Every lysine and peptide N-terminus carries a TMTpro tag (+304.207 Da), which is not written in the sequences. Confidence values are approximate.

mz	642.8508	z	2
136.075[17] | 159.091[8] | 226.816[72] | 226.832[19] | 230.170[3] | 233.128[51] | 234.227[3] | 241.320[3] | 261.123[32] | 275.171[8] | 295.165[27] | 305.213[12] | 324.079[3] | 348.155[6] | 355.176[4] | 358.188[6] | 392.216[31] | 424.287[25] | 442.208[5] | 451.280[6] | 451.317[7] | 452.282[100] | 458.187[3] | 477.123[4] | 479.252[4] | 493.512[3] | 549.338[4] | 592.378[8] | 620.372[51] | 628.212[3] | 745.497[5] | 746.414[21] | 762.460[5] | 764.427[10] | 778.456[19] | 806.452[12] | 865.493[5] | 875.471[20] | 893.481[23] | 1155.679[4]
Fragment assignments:
452.28,b1
233.13,PY-CO internal
620.37,b3
261.12,PY internal
392.22,y3
295.17,y2
424.29,a1
893.48,b5
875.47,b5-H2O
778.46,a4
136.08,imm Y
305.21,tag ion
806.45,b4
159.09,imm W
592.38,a3
348.16,SPY internal
442.21,PAWS internal
865.49,a5
355.18,PAW internal
549.34,b2
479.25,y4
Top candidate: FPAWSPYL 99%
PTMs: only the fixed ones
Precursor mass error: -0.4 ppm
Share of listed intensity explained: 71%
Bond coverage: 6 of 7

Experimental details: Peptides were produced with trypsin as the protease. Instrument = Orbitrap Fusion Lumos.